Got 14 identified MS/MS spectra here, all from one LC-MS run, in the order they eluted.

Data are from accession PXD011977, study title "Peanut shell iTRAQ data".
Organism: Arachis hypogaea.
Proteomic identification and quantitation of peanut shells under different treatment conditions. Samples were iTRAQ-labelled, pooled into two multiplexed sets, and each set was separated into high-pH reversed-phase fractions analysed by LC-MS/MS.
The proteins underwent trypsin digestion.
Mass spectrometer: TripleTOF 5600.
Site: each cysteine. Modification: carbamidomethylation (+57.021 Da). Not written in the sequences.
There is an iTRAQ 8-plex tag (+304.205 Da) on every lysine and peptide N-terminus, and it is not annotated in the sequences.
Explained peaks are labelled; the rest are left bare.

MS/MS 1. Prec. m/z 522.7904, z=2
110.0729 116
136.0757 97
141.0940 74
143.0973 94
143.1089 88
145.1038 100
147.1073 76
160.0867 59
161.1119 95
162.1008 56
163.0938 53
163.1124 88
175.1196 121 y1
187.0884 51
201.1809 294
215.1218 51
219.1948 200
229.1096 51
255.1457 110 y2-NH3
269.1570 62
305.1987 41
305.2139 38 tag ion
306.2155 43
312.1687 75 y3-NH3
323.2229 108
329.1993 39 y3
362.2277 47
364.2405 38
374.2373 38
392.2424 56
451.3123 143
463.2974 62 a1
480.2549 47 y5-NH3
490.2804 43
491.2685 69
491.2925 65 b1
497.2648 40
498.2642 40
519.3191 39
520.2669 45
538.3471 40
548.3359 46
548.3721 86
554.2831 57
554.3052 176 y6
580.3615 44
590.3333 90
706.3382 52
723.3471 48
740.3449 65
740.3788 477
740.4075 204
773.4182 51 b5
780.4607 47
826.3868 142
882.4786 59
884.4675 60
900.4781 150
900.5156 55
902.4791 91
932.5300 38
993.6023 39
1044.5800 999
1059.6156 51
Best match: WGPAGPR (90%)

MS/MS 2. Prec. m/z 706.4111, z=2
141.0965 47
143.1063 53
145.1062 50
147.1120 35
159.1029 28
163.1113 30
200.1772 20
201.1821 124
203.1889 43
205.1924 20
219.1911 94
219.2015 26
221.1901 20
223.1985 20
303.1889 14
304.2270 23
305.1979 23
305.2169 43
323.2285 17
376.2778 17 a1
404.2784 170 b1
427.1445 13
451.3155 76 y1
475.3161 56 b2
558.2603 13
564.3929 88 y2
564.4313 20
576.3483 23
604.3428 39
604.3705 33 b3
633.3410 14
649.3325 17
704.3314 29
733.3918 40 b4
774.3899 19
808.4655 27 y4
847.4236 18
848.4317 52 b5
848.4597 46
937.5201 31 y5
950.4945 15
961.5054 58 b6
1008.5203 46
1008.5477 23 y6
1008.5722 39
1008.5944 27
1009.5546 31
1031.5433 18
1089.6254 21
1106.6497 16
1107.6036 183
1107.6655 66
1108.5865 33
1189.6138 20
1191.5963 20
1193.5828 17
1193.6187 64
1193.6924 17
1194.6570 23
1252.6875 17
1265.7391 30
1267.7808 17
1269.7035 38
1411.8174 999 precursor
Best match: VAEEDLK (98%)

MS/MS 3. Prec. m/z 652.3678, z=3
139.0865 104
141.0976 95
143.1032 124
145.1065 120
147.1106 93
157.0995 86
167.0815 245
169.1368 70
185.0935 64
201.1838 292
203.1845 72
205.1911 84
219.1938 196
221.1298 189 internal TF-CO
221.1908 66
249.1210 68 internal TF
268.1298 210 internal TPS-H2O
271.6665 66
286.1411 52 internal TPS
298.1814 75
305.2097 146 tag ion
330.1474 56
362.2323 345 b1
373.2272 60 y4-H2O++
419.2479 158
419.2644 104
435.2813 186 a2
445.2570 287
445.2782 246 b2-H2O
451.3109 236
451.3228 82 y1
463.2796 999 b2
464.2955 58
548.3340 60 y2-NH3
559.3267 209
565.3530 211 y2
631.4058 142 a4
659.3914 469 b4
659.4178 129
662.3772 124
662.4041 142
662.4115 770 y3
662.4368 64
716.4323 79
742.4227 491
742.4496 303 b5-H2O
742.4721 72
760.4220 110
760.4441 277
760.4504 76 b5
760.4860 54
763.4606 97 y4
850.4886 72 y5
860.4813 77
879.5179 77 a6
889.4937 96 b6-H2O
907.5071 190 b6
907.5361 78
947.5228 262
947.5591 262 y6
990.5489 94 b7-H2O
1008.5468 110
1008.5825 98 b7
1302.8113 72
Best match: GTPVTFTPSTPNK (99%)

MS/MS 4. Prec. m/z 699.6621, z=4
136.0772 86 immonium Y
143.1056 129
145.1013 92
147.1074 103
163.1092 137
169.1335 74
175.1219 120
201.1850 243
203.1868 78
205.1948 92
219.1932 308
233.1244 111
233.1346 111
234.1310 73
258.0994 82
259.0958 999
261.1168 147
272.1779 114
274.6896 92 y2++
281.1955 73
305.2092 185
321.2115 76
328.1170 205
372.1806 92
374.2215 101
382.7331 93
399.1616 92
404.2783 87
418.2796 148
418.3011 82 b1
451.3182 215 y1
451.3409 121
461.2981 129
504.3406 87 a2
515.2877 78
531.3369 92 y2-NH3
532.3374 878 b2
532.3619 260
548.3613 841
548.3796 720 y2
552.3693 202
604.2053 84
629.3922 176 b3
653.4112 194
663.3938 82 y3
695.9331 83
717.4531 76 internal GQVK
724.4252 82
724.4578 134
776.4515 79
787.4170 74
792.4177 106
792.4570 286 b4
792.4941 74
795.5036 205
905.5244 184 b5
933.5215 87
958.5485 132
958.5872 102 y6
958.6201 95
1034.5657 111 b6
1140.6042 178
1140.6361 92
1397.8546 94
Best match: LNPYLESGQVKPVVDPK (99%)

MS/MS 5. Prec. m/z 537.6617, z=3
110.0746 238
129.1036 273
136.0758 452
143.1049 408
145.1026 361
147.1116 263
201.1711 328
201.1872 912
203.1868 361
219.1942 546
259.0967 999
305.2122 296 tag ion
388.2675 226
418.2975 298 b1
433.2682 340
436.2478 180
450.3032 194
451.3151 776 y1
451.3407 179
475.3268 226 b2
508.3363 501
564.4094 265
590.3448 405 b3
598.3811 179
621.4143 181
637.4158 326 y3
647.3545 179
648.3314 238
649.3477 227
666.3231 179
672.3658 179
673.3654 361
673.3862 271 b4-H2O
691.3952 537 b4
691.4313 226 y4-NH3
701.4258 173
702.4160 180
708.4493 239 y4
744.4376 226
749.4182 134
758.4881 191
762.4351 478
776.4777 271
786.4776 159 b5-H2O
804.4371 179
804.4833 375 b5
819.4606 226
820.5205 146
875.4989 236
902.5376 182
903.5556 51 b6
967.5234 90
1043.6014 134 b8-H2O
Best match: LGDTIVASVK (99%)

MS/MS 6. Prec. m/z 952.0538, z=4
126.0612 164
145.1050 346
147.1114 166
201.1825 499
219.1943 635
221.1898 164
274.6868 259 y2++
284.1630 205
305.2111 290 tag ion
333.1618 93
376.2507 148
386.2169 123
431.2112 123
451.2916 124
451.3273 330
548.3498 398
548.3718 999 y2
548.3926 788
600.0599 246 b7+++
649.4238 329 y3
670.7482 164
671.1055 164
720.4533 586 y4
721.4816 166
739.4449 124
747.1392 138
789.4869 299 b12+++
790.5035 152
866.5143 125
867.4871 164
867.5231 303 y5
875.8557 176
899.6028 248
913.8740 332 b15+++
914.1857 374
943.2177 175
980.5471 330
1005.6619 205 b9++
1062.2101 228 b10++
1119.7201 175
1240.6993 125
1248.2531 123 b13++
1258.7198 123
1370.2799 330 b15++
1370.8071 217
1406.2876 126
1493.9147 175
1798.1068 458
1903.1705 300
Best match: RKPIKFDVLLNEEEDAQFATPK (90%)

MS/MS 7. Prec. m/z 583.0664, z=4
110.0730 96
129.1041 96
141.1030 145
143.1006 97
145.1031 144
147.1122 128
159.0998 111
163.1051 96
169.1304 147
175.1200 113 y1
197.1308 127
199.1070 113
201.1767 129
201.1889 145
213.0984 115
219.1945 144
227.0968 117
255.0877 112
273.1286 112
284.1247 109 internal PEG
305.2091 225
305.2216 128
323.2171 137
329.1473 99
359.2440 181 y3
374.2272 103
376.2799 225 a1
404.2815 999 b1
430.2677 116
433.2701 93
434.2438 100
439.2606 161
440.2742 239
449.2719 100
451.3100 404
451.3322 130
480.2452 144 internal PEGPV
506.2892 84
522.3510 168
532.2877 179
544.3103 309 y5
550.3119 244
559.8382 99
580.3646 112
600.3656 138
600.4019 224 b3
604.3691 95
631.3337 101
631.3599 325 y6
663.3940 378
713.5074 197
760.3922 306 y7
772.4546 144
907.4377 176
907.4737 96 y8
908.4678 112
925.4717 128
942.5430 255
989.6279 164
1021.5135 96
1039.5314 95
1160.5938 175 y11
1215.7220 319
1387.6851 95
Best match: VPVLETPEGPVFESNAIAR (99%)

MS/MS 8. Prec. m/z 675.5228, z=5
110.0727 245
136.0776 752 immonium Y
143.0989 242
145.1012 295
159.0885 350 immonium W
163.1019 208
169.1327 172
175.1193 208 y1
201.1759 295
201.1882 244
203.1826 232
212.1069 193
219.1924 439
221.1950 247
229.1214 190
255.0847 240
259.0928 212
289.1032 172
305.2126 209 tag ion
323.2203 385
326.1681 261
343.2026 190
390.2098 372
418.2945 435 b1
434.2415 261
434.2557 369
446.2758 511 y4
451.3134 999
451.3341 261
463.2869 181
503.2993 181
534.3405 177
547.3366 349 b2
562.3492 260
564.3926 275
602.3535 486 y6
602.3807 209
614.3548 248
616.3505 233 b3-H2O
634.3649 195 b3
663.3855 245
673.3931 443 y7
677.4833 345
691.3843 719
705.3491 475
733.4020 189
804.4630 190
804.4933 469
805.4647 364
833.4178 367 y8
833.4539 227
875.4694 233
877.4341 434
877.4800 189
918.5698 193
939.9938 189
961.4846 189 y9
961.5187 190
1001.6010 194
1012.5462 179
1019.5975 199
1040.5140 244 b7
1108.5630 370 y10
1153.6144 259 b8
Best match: IESEGGYIETWNPNNQEFQCAGVALSR (90%)

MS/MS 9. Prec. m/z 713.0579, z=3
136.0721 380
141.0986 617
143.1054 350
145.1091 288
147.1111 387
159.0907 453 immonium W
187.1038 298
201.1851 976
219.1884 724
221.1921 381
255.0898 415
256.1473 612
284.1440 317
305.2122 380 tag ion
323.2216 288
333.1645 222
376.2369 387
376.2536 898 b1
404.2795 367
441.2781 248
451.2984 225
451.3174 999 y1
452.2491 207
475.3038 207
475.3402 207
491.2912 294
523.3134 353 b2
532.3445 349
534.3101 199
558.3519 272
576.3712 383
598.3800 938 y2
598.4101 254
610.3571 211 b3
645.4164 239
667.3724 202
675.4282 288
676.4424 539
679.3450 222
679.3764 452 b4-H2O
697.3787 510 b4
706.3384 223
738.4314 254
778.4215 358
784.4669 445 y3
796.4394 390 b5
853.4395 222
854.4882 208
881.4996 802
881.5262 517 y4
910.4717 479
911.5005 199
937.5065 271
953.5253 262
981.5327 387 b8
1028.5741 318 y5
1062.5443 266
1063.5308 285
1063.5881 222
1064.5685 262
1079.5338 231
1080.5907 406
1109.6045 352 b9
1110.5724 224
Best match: AFSSVGGAQFPWFK (99%)

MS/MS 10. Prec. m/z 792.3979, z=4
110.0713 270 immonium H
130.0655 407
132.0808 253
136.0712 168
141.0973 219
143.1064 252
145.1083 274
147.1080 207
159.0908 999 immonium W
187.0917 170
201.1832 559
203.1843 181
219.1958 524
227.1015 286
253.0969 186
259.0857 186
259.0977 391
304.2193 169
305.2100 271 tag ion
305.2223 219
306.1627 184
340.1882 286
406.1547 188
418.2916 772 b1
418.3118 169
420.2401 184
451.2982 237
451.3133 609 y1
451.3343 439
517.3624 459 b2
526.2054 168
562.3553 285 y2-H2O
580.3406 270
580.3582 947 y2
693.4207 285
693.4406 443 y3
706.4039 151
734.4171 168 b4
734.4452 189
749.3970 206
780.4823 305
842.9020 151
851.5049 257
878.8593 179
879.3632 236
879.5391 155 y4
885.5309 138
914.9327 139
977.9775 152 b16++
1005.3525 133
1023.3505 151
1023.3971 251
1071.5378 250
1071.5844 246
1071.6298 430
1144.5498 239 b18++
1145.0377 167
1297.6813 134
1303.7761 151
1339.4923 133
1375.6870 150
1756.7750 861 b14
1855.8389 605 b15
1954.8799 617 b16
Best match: IVGCPGGEGEDEHDVVWFWLEK (90%)

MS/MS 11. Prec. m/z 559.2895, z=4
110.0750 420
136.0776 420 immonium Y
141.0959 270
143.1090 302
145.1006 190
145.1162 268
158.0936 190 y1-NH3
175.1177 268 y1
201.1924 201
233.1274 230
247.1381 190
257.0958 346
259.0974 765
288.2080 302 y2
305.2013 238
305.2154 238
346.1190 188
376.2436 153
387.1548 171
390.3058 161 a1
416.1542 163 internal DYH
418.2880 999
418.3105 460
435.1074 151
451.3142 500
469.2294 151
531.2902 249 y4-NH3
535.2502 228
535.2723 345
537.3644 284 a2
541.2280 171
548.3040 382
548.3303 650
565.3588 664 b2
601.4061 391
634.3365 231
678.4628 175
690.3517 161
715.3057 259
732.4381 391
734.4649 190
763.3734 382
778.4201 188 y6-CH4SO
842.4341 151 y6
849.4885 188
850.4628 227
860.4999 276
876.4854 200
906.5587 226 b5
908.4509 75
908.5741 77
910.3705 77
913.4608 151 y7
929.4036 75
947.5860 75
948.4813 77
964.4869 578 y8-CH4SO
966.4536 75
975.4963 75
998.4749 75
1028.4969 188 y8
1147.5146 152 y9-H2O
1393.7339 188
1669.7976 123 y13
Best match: LFILDYHDAFM[Oxidation]PYLR (99%)

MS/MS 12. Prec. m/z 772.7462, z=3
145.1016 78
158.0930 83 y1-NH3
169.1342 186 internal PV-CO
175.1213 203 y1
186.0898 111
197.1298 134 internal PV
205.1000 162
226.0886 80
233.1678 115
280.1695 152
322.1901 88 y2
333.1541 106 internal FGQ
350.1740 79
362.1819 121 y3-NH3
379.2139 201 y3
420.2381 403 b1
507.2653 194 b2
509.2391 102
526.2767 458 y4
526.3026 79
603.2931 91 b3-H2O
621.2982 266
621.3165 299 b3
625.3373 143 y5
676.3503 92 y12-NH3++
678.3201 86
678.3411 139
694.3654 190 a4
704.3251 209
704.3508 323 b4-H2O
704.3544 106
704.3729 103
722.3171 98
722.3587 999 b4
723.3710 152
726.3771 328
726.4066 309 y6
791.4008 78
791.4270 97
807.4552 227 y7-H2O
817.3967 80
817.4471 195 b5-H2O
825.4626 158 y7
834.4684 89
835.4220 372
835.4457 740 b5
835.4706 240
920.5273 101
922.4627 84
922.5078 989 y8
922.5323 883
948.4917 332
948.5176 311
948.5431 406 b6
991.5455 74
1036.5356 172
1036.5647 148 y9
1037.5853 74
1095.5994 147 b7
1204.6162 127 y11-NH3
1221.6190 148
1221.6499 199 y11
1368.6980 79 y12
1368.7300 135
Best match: DSNTLLFGQNPVTVFGFR (99%)

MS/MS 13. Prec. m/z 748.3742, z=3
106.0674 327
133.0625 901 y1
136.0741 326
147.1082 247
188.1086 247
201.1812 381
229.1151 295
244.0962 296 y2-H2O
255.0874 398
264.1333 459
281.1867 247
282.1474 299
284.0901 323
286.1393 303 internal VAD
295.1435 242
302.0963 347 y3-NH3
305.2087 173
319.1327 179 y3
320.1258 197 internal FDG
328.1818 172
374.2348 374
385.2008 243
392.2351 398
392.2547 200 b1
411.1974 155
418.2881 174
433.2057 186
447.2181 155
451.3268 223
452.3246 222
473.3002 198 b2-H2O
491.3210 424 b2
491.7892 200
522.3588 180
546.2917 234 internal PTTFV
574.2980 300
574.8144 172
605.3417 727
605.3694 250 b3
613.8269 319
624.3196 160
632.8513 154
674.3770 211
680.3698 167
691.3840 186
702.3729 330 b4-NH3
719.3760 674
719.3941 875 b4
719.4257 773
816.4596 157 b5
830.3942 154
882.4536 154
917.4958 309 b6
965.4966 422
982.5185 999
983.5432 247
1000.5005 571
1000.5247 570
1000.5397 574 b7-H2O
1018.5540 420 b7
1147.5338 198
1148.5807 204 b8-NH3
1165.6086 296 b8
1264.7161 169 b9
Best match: SVNNPTTFVVADLFDGEN (90%)

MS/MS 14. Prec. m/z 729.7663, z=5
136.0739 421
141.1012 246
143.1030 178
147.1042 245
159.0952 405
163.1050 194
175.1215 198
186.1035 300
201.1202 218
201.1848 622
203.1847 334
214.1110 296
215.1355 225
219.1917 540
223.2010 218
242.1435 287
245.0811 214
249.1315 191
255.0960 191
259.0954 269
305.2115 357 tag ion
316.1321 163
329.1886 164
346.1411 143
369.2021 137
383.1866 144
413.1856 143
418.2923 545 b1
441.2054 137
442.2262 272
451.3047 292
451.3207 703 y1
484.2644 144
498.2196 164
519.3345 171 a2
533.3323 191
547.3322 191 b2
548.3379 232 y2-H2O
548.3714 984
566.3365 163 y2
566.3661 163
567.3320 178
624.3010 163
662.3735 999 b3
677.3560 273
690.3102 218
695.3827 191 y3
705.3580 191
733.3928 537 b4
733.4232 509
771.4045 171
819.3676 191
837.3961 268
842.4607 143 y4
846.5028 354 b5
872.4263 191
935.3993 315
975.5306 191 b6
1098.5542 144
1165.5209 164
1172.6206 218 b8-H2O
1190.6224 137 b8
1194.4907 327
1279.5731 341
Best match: IEDAIEQSIQWLDSNQLAEADEFEDK (90%)